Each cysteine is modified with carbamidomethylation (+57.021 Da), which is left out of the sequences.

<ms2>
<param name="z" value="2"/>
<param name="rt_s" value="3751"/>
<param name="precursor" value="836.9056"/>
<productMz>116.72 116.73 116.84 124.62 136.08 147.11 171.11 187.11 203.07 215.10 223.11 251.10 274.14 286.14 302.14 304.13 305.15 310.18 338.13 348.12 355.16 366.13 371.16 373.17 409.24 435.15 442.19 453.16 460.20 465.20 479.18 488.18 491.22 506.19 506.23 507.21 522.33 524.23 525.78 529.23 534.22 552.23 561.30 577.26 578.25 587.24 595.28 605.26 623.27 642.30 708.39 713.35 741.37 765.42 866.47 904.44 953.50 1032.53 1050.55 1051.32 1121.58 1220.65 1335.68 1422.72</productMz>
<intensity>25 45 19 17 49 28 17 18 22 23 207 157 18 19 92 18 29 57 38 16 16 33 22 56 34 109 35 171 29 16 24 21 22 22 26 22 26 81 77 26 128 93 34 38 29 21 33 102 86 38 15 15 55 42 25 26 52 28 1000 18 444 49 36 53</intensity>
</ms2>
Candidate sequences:
* SYSDVAPSTGGEIVYK, 99%
PTMs: none
Molecular formula: C74H113N17O27
Theoretical neutral mass: 1671.7992 Da
Bonds covered: 13 of 15
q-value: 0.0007
Source protein: Lam-1 (WBGene00098403, A0A2A6CB13)
Residues: 134-149
Taxon: Pristionchus pacificus
Observed mass: 1671.797 Da
Order taken from the database: S1-Y2, G11-E12
Assignments: imm. Y at 136.08, y1+ at 147.11, VA internal at 171.11, DV-CO internal at 187.11, SD internal at 203.07, DV internal at 215.10, a2+ at 223.11, b2+ at 251.10, DVA internal at 286.14, SDV internal at 302.14, y2+ at 310.18, b3+ at 338.13, YSD-H2O internal at 348.12, YSD internal at 366.13, SDVA internal at 373.17, y3+ at 409.24, b4-H2O+ at 435.15, b4+ at 453.16, YSDV internal at 465.20, y4+ at 522.33, a5+ at 524.23, y10++ at 525.78, PSTGGE internal at 529.23, b5-H2O+ at 534.22, b5+ at 552.23, y11++ at 561.30, b6-H2O+ at 605.26, b6+ at 623.27, y6+ at 708.39, y7+ at 765.42, y8+ at 866.47, y9+ at 953.50, y10-H2O+ at 1032.53, y10+ at 1050.55, y11+ at 1121.58, y12+ at 1220.65, y13+ at 1335.68, y14+ at 1422.72

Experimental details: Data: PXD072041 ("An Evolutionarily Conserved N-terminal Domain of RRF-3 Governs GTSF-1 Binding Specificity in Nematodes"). Organisms in this study: Caenorhabditis briggsae and Pristionchus pacificus. Experimental condition: material: whole animals (gravid adults); genotype: wild type; treatment: IgG control (rabbit IgG); time: adult; extract: immunoprecipitation. Protease for the digest: trypsin. Acquired on Q Exactive Plus with HCD.